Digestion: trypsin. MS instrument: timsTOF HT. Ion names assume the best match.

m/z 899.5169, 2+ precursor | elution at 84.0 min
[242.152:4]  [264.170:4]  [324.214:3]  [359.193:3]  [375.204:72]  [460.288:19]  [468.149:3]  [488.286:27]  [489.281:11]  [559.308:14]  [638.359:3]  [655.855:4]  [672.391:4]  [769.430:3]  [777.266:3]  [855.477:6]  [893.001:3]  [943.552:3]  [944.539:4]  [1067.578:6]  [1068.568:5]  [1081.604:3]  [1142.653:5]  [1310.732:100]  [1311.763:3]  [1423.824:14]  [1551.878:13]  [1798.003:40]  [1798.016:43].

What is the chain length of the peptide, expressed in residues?
The peptide is 17 residues long.

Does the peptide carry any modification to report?
None to report.

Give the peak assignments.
{"359.19": "y3", "559.31": "y5", "672.39": "y6", "943.55": "y9", "1142.65": "y11", "1310.73": "y13", "1423.82": "y14", "1551.88": "y15", "375.20": "b3", "488.29": "b4", "855.48": "b8", "638.36": "b6-H2O", "1798.02": "precursor", "242.15": "int(QI)"}

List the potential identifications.
FVQIPAAQSALISLDPK
Probability correct: 0.99
Competing matches: -